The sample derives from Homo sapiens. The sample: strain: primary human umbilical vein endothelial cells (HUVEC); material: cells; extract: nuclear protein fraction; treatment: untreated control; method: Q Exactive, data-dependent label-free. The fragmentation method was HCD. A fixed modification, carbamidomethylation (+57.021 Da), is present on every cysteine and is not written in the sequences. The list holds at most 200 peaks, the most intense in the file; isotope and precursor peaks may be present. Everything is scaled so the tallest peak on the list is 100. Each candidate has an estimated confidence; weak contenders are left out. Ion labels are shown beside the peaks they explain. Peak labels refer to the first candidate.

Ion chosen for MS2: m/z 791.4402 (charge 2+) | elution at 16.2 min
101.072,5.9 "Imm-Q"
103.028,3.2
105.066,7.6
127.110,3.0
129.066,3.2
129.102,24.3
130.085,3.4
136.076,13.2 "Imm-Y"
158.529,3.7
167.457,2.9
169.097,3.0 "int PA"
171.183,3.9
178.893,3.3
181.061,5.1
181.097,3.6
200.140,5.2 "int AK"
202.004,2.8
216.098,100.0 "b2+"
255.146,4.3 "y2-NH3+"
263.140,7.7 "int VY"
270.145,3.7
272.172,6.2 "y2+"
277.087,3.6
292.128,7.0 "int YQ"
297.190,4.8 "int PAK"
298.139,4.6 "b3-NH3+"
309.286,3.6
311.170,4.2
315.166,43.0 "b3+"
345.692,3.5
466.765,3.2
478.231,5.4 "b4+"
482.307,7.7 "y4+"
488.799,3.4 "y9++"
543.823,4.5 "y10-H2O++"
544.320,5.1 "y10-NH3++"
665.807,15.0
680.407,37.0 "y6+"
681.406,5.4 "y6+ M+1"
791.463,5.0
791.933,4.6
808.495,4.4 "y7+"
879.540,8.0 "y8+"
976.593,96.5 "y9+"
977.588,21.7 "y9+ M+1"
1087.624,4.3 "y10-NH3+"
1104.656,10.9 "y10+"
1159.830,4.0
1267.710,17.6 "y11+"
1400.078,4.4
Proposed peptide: SQVYQPAKPTPLPR
How sure: 0.99
Elemental formula: C72H116N20O20
Precursor error: -1.0 ppm
Bond coverage: 9 of 13
Protein's organism: Homo sapiens
Precursor neutral mass: 1580.866 Da